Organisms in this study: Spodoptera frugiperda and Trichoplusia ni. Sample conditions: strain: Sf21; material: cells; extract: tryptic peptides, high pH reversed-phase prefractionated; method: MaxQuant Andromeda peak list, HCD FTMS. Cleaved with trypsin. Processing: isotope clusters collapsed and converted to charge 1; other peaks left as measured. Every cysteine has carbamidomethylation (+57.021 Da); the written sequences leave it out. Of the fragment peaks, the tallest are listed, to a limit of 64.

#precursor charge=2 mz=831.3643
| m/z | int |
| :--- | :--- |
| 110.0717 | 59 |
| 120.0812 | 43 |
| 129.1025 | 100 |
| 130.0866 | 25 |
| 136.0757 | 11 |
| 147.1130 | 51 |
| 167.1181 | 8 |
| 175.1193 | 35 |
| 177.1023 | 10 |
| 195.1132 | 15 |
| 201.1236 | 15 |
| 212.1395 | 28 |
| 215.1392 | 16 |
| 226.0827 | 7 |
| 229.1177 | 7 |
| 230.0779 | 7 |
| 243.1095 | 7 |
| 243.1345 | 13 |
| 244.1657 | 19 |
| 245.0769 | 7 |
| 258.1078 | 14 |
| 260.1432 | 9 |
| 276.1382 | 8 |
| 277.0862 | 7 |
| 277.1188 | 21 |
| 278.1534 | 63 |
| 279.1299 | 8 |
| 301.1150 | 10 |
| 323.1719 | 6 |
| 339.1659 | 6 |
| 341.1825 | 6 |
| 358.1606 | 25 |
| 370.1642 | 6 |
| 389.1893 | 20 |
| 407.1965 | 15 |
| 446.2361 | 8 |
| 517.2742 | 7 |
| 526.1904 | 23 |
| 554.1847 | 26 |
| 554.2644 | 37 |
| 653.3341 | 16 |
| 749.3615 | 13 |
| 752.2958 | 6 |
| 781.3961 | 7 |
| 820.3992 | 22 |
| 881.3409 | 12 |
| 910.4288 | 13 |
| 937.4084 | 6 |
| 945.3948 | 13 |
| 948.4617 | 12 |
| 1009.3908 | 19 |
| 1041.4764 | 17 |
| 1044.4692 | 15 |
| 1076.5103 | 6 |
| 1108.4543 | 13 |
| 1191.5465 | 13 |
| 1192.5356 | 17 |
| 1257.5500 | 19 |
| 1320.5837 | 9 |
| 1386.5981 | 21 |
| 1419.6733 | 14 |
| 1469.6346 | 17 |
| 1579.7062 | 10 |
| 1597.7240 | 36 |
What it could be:
* KM(ox)ESEMEQVFEMK 0.99
Mods: oxidation on M2
Elemental formula: C69H112N16O25S3
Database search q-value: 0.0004
Order not fixed by the main ion series: K1-M2, S4-E5
Peak labels: 129.1025 -> y1-H2O, 278.1534 -> y2, 147.1130 -> y1, 120.0812 -> F immonium, 554.2644 -> y4, 212.1395 -> b2-CH4SO, 130.0866 -> y1-NH3, 1386.5981 -> y11, 389.1893 -> y3-H2O, 1009.3908 -> b8, 1257.5500 -> y10, 1469.6346 -> y12-CH4SO, 1041.4764 -> y8, 653.3341 -> y5, 1044.4692 -> b9-CH4SO, 407.1965 -> y3, 945.3948 -> b8-CH4SO, 910.4288 -> y7, 881.3409 -> b7, 1320.5837 -> b11-CH4SO, 260.1432 -> y2-H2O, 276.1382 -> b2, 781.3961 -> y6, 752.2958 -> b6, 341.1825 -> b3-CH4SO